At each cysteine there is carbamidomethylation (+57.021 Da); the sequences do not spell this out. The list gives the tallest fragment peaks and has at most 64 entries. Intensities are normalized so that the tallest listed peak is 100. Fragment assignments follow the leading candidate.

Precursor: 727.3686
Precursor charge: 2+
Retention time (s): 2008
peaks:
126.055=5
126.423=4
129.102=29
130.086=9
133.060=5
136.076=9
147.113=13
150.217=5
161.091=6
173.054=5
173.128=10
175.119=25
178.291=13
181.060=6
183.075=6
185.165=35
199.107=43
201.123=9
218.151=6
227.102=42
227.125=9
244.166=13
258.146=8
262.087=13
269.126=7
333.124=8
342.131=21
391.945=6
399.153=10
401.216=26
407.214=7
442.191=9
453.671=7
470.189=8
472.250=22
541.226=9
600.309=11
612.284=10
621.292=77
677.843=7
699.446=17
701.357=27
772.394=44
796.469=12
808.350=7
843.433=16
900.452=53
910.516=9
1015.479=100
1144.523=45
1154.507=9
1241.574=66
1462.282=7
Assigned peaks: 175.119 = y1 +R, 401.216 = y3 +PE, 472.250 = y4 +A, 600.309 = y5 +Q, 701.357 = y6 +T, 772.394 = y7 +A, 843.433 = y8 +A, 900.452 = y9 +G, 1015.479 = y10 +D, 1144.523 = y11 +E, 1241.574 = y12 +P, 621.292 = y12^2, 612.284 = y12-18^2, 185.165 = a2, 173.054 = internal-DG, 199.107 = internal-PE-28, 227.102 = internal-PE, 342.131 = internal-PED, 399.153 = internal-PEDG, 470.189 = internal-PEDGA, 541.226 = internal-PEDGAA
Leading candidate: VIPEDGAATQAPER (0.99)
PTMs: none
Calculated mass: 1452.7209 Da
Mass error: +1.2 ppm
Share of listed intensity explained: 71%
Cleavages seen: 11 of 13
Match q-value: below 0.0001

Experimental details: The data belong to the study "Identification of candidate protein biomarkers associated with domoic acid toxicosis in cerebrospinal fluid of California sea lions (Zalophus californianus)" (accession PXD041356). Sample source (organism): Zalophus californianus. Post-mortem CSF (100 µg protein) lysed in SDS/TEAB, reduced with DTT, alkylated with chloroacetamide, S-Trap trypsin digestion, C18 cleanup; nano-LC C18 65 min gradient on Orbitrap Fusion Lumos, positive mode, DDA with HCD. Protein digestion was performed with trypsin. Instrument: Orbitrap Fusion Lumos.